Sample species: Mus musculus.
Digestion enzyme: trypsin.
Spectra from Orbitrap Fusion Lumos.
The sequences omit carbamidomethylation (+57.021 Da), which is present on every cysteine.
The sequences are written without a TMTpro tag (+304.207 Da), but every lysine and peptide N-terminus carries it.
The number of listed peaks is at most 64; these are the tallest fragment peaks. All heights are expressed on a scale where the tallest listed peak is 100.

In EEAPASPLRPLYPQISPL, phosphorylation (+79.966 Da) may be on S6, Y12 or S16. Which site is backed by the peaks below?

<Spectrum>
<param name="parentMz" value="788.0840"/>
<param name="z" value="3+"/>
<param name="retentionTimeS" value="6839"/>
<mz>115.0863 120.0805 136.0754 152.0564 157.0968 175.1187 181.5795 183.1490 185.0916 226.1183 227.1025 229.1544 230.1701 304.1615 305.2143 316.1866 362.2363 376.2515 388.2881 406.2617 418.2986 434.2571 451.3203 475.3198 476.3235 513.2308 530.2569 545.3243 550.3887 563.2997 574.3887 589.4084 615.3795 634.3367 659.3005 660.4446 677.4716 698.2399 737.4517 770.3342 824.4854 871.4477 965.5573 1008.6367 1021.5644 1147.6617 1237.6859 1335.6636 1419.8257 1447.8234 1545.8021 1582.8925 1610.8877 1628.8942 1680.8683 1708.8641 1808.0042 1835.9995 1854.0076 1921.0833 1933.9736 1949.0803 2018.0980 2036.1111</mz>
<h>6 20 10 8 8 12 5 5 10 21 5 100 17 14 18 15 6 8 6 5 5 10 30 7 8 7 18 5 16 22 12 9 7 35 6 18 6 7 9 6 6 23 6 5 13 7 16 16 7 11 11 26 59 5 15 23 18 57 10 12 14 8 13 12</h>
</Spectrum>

Agreement with b9 at 1335.6636 and b11 at 1545.8021 is found for S6 but not for Y12. The observation of y3 at 316.1866, b9 at 1335.6636 and b12 at 1708.8641 is consistent with S6 and inconsistent with S16. The modification is assigned to S6: EEAPAS(ph)PLRPLYPQISPL.

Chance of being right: 99%
Identified fragments:
| m/z | ion |
|---|---|
| 136.08 | Imm-Y |
| 157.10 | SP-CO internal |
| 185.09 | SP internal |
| 226.12 | PQ internal |
| 229.15 | y2 |
| 305.21 | whole tag |
| 316.19 | y3 |
| 406.26 | a1 |
| 434.26 | b1 |
| 563.30 | b2 |
| 634.34 | b3 |
| 871.45 | b6-H3PO4 |
| 1237.69 | b9-H3PO4 |
| 1335.66 | b9 |
| 1447.82 | b11-H3PO4 |
| 1545.80 | b11 |
| 1610.89 | b12-H3PO4 |
| 1680.87 | a12 |
| 1708.86 | b12 |
| 1836.00 | b14-H3PO4 |
| 1933.97 | b14 |
| 1949.08 | b15-H3PO4 |
| 2036.11 | b16-H3PO4 |